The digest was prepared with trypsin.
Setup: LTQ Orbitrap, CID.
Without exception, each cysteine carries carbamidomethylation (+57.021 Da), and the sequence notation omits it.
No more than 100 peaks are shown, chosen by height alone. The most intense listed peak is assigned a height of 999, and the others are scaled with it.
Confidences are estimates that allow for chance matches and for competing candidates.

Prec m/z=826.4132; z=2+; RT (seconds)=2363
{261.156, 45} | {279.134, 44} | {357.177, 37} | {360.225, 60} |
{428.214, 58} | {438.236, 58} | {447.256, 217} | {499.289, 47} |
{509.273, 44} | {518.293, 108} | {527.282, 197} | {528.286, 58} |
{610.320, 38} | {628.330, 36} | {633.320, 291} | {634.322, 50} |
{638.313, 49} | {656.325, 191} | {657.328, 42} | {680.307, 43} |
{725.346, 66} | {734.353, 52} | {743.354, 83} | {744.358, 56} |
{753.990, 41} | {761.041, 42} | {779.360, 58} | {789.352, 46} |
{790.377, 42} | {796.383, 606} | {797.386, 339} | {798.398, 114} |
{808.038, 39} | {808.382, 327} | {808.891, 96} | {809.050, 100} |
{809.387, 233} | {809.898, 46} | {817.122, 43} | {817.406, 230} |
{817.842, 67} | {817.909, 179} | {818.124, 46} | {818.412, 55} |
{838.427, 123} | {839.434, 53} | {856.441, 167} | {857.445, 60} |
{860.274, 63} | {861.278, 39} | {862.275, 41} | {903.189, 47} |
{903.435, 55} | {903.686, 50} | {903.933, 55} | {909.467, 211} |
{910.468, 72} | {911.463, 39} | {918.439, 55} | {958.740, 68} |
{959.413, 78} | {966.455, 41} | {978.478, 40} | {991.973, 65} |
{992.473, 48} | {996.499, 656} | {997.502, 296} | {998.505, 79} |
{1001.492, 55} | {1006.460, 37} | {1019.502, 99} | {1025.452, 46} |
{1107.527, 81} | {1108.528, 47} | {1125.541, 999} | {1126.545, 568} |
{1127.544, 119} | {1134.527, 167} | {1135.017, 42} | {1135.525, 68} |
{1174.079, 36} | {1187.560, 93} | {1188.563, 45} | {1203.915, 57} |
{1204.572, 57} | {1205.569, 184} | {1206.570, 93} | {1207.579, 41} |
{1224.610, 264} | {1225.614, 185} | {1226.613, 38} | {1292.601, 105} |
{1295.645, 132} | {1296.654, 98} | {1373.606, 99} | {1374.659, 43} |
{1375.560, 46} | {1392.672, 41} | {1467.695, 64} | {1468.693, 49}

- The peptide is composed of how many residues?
  Number of residues: 16.

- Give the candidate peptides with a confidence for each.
  ALGDAVESIYDASVNK 99%

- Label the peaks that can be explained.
  y10 = 1125.541, y9 = 996.499, y7 = 796.383, y10 13C = 1126.545, y7 13C = 797.386, y9 13C = 997.502, y6 = 633.320, y11 = 1224.610, precursor-H2O++ = 817.406, y4 = 447.256, y8 = 909.467, b6 = 527.282, b7 = 656.325, y11 13C = 1225.614, b12 = 1205.569, precursor-H2O++ 13C = 817.909, b9 = 856.441, b11 = 1134.527, y12 = 1295.645, b9-H2O = 838.427, y10 13C2 = 1127.544, y5 = 518.293, b13 = 1292.601, b10 = 1019.502, y12 13C = 1296.654, b12 13C = 1206.570, b12-H2O = 1187.560, b8 = 743.354, y10-H2O = 1107.527, y9 13C2 = 998.505, y8 13C = 910.468, b11 13C = 1135.525, b8-H2O = 725.346, y14 = 1467.695, b9 13C = 857.445, y3 = 360.225, b6 13C = 528.286, y7-NH3 = 779.360, b5 = 428.214, b8 13C = 744.358, precursor-H2O++ 13C2 = 818.412, b10-H2O = 1001.492, b9-H2O 13C = 839.434, y14++ = 734.353, y6 13C = 634.322, y14 13C = 1468.693, b7-H2O = 638.313, y10-H2O 13C = 1108.528, a6 = 499.289, b12-H2O 13C = 1188.563, y2 = 261.156, b6-H2O = 509.273, b7 13C = 657.328, y13-H2O = 1392.672, b12 13C2 = 1207.579, y11 13C2 = 1226.613, b4 = 357.177, a7 = 628.330

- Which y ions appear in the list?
  y2, y3, y4, y5, y6, y7, y8, y9, y10, y11, y12 and y14.

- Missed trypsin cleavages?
  Missed cleavages: none.

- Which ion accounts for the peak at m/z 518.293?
  The peak at m/z 518.293 is the ion y5, which here means the last 5 residues (ASVNK), charge 1+.

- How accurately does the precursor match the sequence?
  The error is +1.1 ppm relative to the theoretical m/z of 826.4123.